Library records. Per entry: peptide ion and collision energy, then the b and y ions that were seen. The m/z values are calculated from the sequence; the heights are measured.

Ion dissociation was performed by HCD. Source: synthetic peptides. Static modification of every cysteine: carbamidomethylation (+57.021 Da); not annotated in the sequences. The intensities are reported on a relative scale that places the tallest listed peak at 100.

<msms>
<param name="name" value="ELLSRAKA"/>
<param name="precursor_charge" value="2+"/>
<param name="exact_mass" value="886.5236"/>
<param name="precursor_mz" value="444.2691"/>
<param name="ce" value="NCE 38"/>
<mz_values>218.150 243.134 266.664 289.187 323.206 399.745 445.288 532.320 599.351 645.404 758.488 798.483</mz_values>
<intensity_values>7 12 1 4 5 4 7 71 2 100 9 3</intensity_values>
<ion>"y2" "b2" "y5++" "y3" "y6++" "b7++" "y4" "y5" "b5" "y6" "y7" "b7"</ion>
</msms>

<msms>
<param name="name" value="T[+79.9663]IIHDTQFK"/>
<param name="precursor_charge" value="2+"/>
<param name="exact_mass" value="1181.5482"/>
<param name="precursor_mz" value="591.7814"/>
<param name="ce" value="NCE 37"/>
<mz_values>147.113 294.181 388.190 422.240 444.732 523.287 638.314 775.373 888.457 1001.541</mz_values>
<intensity_values>56 52 77 7 21 39 66 100 48 8</intensity_values>
<ion>"y1" "y2" "y6++" "y3" "y7++" "y4" "y5" "y6" "y7" "y8"</ion>
</msms>

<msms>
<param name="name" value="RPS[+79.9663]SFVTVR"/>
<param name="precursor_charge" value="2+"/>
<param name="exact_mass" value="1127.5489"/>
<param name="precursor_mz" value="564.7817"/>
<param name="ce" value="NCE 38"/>
<mz_values>175.119 254.161 274.187 375.235 474.303 621.372 655.260 708.404 754.328</mz_values>
<intensity_values>100 96 7 10 9 9 4 45 3</intensity_values>
<ion>"y1" "b2" "y2" "y3" "y4" "y5" "b5" "y6" "b6"</ion>
</msms>

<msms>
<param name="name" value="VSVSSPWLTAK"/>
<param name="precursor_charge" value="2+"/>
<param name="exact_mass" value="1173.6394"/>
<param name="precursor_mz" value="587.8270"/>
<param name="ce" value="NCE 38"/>
<mz_values>147.113 187.108 218.150 286.176 319.198 358.211 373.208 401.727 432.282 618.361 715.414 743.372 802.446 889.478 988.546 1075.578</mz_values>
<intensity_values>28 92 20 3 68 17 2 1 57 20 100 4 37 83 21 29</intensity_values>
<ion>"y1" "b2" "y2" "b3" "y3" "y6++" "b4" "y7++" "y4" "y5" "y6" "b7" "y7" "y8" "y9" "y10"</ion>
</msms>

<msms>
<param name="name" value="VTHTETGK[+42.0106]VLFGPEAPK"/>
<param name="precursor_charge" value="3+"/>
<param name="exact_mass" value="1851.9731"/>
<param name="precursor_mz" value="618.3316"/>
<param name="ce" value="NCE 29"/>
<mz_values>147.113 201.123 244.166 271.153 315.203 338.182 373.198 429.740 439.230 448.727 498.261 541.298 554.803 568.273 598.320 669.320 726.342 745.388 858.472 896.447 957.540 995.516 1108.600 1255.668</mz_values>
<intensity_values>5 1 26 5 10 3 8 4 4 50 16 19 3 7 74 7 6 100 52 67 20 58 13 1</intensity_values>
<ion>"y1" "b2" "y2" "y5++" "y3" "b3" "y7++" "y8++" "b4" "b8++" "b9++" "y5" "b10++" "b5" "y6" "b6" "b7" "y7" "y8" "b8" "y9" "b9" "b10" "b11"</ion>
</msms>

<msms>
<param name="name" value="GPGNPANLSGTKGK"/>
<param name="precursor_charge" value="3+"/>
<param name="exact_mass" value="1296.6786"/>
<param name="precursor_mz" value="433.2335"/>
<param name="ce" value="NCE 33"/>
<mz_values>147.113 155.081 204.134 212.103 245.653 289.169 326.146 332.229 345.711 402.732 423.199 433.277 438.251 486.777 490.298 494.236 543.799 572.309 577.330 608.279 690.414 721.363 804.457 875.495 972.547</mz_values>
<intensity_values>4 31 17 16 4 9 47 18 3 2 17 9 3 59 52 12 2 5 100 17 23 3 35 15 7</intensity_values>
<ion>"y1" "b2" "y2" "b3" "y5++" "y6++" "b4" "y3" "y7++" "y8++" "b5" "y4" "y9++" "y10++" "y5" "b6" "y11++" "y12++" "y6" "b7" "y7" "b8" "y8" "y9" "y10"</ion>
</msms>

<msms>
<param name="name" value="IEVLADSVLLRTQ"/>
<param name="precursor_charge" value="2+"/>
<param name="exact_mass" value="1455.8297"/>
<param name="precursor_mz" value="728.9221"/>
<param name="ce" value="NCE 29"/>
<mz_values>147.076 243.134 248.124 342.202 404.225 455.286 517.309 526.324 605.364 607.859 630.393 641.350 728.383 729.462 816.494 827.451 931.521 940.535 1002.558 1115.642 1209.720 1214.710 1310.768 1343.753</mz_values>
<intensity_values>3 100 6 66 26 10 19 5 2 1 26 3 4 11 25 3 42 2 57 34 6 20 1 3</intensity_values>
<ion>"y1" "b2" "y2" "b3" "y3" "b4" "y4" "b5" "b11++" "y11++" "y5" "b6" "b7" "y6" "y7" "b8" "y8" "b9" "y9" "y10" "b11" "y11" "b12" "y12"</ion>
</msms>

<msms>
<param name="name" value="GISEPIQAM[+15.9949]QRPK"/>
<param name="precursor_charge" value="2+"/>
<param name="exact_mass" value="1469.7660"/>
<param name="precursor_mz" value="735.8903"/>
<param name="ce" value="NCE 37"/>
<mz_values>147.113 171.113 244.166 258.145 387.187 400.267 437.732 484.240 494.274 528.325 542.800 607.322 650.838 675.361 746.398 874.456 987.540 1084.593 1213.636 1300.668</mz_values>
<intensity_values>4 65 19 54 8 10 13 6 12 19 87 4 8 27 58 73 21 100 6 10</intensity_values>
<ion>"y1" "b2" "y2" "b3" "b4" "y3" "y7++" "b5" "y8++" "y4" "y9++" "y10++" "y11++" "y5" "y6" "y7" "y8" "y9" "y10" "y11"</ion>
</msms>